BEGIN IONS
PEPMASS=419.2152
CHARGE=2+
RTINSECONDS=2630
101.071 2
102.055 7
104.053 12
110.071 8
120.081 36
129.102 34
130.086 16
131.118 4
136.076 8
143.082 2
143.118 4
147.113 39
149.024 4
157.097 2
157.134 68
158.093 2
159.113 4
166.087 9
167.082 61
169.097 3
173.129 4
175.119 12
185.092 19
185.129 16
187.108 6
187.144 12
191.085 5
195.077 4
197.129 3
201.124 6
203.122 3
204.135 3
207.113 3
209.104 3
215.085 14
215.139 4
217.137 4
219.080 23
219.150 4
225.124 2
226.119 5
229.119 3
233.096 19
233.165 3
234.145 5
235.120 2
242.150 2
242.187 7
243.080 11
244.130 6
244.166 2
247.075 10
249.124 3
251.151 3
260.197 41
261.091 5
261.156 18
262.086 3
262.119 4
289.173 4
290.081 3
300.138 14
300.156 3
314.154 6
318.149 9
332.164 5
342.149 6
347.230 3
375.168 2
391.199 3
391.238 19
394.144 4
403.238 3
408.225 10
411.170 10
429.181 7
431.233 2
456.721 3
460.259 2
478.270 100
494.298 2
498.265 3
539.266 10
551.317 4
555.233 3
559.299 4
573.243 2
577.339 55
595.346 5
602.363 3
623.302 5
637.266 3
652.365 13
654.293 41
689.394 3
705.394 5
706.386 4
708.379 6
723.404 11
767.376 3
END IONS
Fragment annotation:
147.113  y1 +K
260.197  y2 +L
391.238  y3 +M
478.270  y4 +S
577.339  y5 +V
289.173  y5++
708.379  y6 +M
261.091  b2 +EM
129.102  y1-H2O
130.086  y1-NH3
242.187  y2-H2O
460.259  y4-H2O
243.080  b2-H2O
342.149  b3-H2O
429.181  b4-H2O
102.055  a1
233.096  a2
332.164  a3
300.138  internal MVS-H2O
318.149  internal MVS
431.233  internal VSML
104.053  M immonium
First choice: EMVSMLK [0.99]
PTMs: none
Theoretical neutral mass: 836.4136 Da
Cleavages seen: 6 of 6
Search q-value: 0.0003
Measured neutral mass: 836.416 Da
Probable co-eluting peptide: IATGSFLK/2 at m/z 418.75, with b2 185.129, y4 494.298, y5 551.317, y6 652.365, y7 723.404

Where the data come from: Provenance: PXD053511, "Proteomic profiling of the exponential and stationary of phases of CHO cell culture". Sampled organism(s): Cricetulus griseus. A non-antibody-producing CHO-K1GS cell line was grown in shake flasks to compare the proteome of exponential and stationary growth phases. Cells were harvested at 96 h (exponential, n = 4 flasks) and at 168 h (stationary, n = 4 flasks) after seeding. Sample details: strain: CHO-K1GS (non-antibody producing); material: cell pellet; medium: CD FortiCHO with 4 mM L-glutamine; treatment: cycloheximide before harvest; dose: 100 µg/ml for 5 min; time: 96 h (exponential phase). The proteins had been digested by trypsin. Mass spectrometer: Orbitrap Eclipse. Fragmentation method: HCD.